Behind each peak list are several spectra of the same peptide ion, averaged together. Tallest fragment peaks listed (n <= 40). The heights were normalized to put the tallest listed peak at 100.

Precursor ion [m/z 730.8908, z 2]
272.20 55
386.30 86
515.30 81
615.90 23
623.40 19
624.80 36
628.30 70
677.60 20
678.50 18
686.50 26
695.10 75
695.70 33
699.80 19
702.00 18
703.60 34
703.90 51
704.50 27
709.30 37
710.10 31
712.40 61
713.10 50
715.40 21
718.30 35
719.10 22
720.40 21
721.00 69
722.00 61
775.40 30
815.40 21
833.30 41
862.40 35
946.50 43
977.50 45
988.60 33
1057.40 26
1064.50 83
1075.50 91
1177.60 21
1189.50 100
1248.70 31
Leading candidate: VIALSDSFIENPR
Probability correct: 99%
Mods: none | Elemental formula: C65H105N17O21 | Monoisotopic mass: 1459.7671 Da | Stretches of unproven order: V1-I2, P12-R13
Fragment ions:
- 272.20: y2
- 386.30: y3
- 515.30: y4
- 615.90: y11-H2O++
- 624.80: y11++
- 628.30: y5
- 686.50: b7
- 775.40: y6
- 815.40: b8-H2O
- 833.30: b8
- 862.40: y7
- 946.50: b9
- 977.50: y8
- 1057.40: b10-H2O
- 1064.50: y9
- 1075.50: b10
- 1177.60: y10
- 1189.50: b11
- 1248.70: y11

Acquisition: The sample comes from Schizosaccharomyces pombe. Fragmentation mode: CID. Fragment tolerance: 0.5 m/z.